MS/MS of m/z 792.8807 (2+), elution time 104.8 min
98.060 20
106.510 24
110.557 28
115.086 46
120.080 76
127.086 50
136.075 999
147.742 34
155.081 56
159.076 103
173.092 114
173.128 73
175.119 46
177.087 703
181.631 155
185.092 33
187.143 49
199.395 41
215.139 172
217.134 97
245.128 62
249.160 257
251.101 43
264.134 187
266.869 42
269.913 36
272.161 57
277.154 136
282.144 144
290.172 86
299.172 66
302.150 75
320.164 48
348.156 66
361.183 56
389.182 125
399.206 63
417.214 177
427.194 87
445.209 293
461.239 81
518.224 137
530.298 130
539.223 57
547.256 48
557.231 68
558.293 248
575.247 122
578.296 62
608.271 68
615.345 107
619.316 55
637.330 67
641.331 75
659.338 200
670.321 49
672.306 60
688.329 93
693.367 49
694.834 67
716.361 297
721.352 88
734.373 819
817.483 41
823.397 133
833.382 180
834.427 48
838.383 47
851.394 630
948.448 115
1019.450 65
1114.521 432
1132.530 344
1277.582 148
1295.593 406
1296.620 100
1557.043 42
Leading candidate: YLGPFSGEPPSYLTG, 99%
Monoisotopic mass: 1583.7508 Da
Mass error: -2.5 ppm
Precursor neutral mass: 1583.747 Da
Termini: one end was not made by the enzyme
Order taken from the database: Y1-L2, G3-F5, S6-E8, P10-S11, T14-G15
Peak labels: imm(F) = 120.08, int GP-CO = 127.09, imm(Y) = 136.08, int GP = 155.08, y2-H2O = 159.08, y2 = 177.09, int PS = 185.09, int LT-CO = 187.14, int LT = 215.14, int PF-CO = 217.13, int PF = 245.13, a2 = 249.16, int SY = 251.10, int PPS-H2O = 264.13, y3-H2O = 272.16, b2 = 277.15, int PPS = 282.14, y3 = 290.17, int GPF = 302.15, int PSY = 348.16, int GPFS = 389.18, int PPSY = 445.21, int PSYL = 461.24, int PFSGE = 518.22, int PPSYL = 558.29, b5 = 578.30, y6-H2O = 619.32, int PPSYLT = 659.34, y7-H2O = 716.36, y7 = 734.37, a8 = 823.40, b8-H2O = 833.38, b8 = 851.39, b9 = 948.45, b11-H2O = 1114.52, b11 = 1132.53, b12-H2O = 1277.58, b12 = 1295.59

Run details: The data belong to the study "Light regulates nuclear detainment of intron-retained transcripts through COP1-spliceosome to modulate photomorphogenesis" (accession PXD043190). Sample organism: Arabidopsis thaliana. Conditions of this sample: genotype: DCS2 overexpression (YFP tag); treatment: immunoprecipitation bait DCS2 (YFP tag). The protein sample was treated with trypsin for digestion. Mass spectrometer: Orbitrap Fusion. Fragmentation method: HCD.